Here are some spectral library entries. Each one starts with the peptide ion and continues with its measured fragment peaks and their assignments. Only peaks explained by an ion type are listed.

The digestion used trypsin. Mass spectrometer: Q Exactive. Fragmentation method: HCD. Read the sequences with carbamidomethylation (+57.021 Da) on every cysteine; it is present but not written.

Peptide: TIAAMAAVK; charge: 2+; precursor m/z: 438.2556
72.082:12 = immonium V
74.061:30 = a1
86.097:110 = immonium L/I
129.102:14 = y1-H2O
147.113:30 = y1
187.144:999 = a2
215.139:172 = b2
246.182:38 = y2
274.122:34 = AAM internal
286.177:21 = b3
317.218:35 = y3
345.159:52 = AAMA internal
388.255:26 = y4
470.243:13 = b5-H2O
519.296:28 = y5
590.335:60 = y6
661.371:415 = y7
Match probability: 99%

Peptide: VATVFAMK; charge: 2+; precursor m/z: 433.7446
72.082:999 = immonium V
74.061:96 = immonium T
84.082:248 = immonium K-NH3
104.054:44 = immonium M
120.081:313 = immonium F
129.103:541 = y1-H2O
130.087:88 = y1-NH3
143.118:443 = a2
147.113:128 = y1
171.113:185 = b2
278.154:54 = y2
349.190:42 = y3
496.260:90 = y4
696.378:142 = y6
767.415:92 = y7
Match probability: 99%